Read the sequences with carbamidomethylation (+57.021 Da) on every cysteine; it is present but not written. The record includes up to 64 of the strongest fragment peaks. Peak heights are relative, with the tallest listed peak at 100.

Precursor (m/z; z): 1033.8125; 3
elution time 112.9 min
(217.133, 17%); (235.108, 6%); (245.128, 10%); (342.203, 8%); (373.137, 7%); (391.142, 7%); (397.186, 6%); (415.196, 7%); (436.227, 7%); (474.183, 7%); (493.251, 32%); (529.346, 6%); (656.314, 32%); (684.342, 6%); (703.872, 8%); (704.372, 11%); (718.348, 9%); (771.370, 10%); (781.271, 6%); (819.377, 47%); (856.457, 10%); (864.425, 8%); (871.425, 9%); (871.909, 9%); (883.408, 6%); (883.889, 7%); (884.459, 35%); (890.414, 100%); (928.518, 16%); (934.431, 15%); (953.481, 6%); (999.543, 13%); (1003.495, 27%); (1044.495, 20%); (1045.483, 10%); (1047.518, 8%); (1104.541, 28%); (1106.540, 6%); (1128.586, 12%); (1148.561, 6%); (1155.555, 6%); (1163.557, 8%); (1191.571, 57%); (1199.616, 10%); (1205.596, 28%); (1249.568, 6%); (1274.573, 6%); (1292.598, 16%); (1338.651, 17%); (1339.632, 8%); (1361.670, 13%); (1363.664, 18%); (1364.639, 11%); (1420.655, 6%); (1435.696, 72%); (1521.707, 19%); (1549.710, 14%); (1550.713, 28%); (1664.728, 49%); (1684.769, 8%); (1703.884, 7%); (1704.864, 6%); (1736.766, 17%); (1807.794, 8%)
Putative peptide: IRNGENSICFTAGEDPFSTIAYYGFNR
Est. probability: 0.99
Modifications: only the fixed ones
Monoisotopic mass: 3098.4192 Da
Precursor mass error: -1.1 ppm
Cleavages seen: 18 of 26
Source protein: 3-oxoacyl-(Acyl-carrier-protein) synthase 2 (BATR1942_00925, A0ABM5LTI8)
Protein positions: 171-197
Taxon: Bacillus atrophaeus
Observed mass: 3098.416 Da
Residues whose order the peaks leave open: I1-N6, F17-S18, F25-R27
Marked peaks:
436.23 y3
493.25 y4
656.31 y5
819.38 y6
890.41 y7
1003.50 y8
1104.54 y9
1338.65 y11
1435.70 y12
718.35 y12²⁺
1550.71 y13
1736.77 y15
1807.79 y16
684.34 b6
771.37 b7
884.46 b8
1044.50 b9
1191.57 b10
1292.60 b11
1363.66 b12
1420.66 b13
1549.71 b14
1664.73 b15
1274.57 b11-H2O
856.46 a8
1163.56 a10
1521.71 a14
217.13 int PF-CO
235.11 int FS
245.13 int PF
373.14 int AGED

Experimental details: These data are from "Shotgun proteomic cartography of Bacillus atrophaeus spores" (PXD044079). Species of origin: Bacillus atrophaeus ATCC 9372. Shotgun proteomics was used to catalogue the proteome of Bacillus atrophaeus spores, a biological indicator used to test decontamination procedures. Four spore protein samples were analysed. Recorded for this sample: strain: ATCC 9372; material: spores; extract: SDS-PAGE single band, trypsin digest. The protease here was trypsin. The data come from Q Exactive HF.